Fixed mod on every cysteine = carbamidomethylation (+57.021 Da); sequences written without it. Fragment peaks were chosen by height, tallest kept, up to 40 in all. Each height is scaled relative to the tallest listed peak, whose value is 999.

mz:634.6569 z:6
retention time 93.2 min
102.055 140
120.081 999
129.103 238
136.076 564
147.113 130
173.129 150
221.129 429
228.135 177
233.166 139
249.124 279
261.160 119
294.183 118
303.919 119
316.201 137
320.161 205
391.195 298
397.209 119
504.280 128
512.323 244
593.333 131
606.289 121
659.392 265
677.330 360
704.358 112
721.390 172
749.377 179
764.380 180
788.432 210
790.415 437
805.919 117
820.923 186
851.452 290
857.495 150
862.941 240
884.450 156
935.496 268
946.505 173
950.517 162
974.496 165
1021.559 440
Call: LRELFEADPERFNNFSLNLNTNHGHILVDYSK (confidence 90%)
Mods: none | Monoisotopic mass: 3801.8863 Da | Precursor error: +3.0 ppm | Share of listed intensity explained: 41% | Backbone bonds with an ion: 9 of 31 | Precursor neutral mass: 3801.898 Da
Explained peaks:
102.055	imm(E)
120.081	imm(F)
129.103	y1-H2O
136.076	imm(Y)
147.113	y1
397.209	y3
512.323	b4
659.392	b5
749.377	y13²⁺
788.432	b6
805.919	y14²⁺
862.941	y15²⁺
946.505	a8
974.496	b8
Another precursor seems to contribute: FGIKPSINYYQLADFK, 3+, precursor 635.34. Ions: y2 294.183, y5 593.333, y6 721.390, b8 857.495, y7 884.450

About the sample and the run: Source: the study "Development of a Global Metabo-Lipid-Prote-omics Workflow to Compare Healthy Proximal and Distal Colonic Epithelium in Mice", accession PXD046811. Source species: Mus musculus. The sample: genotype: wild type; health: healthy. enzyme=trypsin. Run on Q Exactive HF-X, fragmented with HCD.